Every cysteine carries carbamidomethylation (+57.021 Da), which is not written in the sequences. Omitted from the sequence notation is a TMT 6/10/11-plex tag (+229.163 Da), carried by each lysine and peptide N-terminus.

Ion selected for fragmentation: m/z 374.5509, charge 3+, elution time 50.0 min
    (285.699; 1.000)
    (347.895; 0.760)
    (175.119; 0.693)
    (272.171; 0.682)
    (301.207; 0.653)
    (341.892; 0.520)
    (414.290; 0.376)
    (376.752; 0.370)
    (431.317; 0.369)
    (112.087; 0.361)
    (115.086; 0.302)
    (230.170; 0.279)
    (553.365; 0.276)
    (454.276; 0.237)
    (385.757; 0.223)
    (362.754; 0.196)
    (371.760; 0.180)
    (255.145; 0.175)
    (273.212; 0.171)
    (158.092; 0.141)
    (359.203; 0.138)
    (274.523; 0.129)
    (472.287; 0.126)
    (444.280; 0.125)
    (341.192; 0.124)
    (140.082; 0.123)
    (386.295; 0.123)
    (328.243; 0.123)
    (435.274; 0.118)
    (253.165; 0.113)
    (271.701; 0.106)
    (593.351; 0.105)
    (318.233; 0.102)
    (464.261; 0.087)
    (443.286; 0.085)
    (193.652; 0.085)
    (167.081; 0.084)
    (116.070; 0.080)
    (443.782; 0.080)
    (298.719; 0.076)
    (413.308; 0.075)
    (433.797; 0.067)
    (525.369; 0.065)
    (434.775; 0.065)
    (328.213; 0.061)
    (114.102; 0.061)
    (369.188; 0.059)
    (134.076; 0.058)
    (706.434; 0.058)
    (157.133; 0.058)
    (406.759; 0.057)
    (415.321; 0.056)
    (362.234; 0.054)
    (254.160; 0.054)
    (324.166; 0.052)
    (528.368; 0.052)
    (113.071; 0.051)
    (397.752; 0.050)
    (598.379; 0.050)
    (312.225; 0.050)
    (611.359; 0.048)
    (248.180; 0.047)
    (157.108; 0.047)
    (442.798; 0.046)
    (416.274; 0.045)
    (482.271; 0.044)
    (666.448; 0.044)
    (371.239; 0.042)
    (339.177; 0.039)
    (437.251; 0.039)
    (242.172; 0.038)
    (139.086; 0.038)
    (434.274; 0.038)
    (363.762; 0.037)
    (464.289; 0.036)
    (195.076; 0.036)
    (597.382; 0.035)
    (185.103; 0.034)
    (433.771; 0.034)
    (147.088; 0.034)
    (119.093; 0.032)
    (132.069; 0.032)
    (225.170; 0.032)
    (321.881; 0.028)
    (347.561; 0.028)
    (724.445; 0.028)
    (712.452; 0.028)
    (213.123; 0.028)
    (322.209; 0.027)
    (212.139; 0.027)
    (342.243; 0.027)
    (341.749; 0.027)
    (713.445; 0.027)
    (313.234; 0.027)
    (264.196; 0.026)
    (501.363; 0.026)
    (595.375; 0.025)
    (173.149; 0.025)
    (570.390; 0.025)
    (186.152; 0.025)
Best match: AIRIS[+79.9663]PR (99%)
Calculated monoisotopic mass: 1120.6321 Da
Backbone bonds with an ion: 6 of 6
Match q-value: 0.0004
Protein match: Uncharacterized protein KIAA0232 (KIAA0232, Q92628)
Location: 1099-1105
Organism: Homo sapiens
Annotated peaks: R-NH3 immonium (112.087), y1-H2O (157.108), y1-NH3 (158.092), y1 (175.119), intact tag (230.170), y2-H2O (254.160), y2-NH3 (255.145), y2 (272.171), a1 (273.212), b3²⁺ (285.699), b1 (301.207), y3-H3PO4 (341.192), prec-H3PO4³⁺ (341.892), b4²⁺ (342.243), y6-H3PO4²⁺ (362.234), b5-H3PO4²⁺ (376.752), a2 (386.295), b2 (414.290), y4-H3PO4 (454.276), b3-NH3 (553.365), b3 (570.390), b4-NH3 (666.448)

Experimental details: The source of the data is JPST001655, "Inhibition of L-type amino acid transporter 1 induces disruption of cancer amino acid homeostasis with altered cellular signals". Species: Homo sapiens. Recorded for this sample: material: biliary tract cancer cells; strain: KKU-100; time: 15 min; extract: Fe(III)-IMAC phosphopeptide enrichment. Proteins were cut into peptides with trypsin. The instrument used was Q Exactive.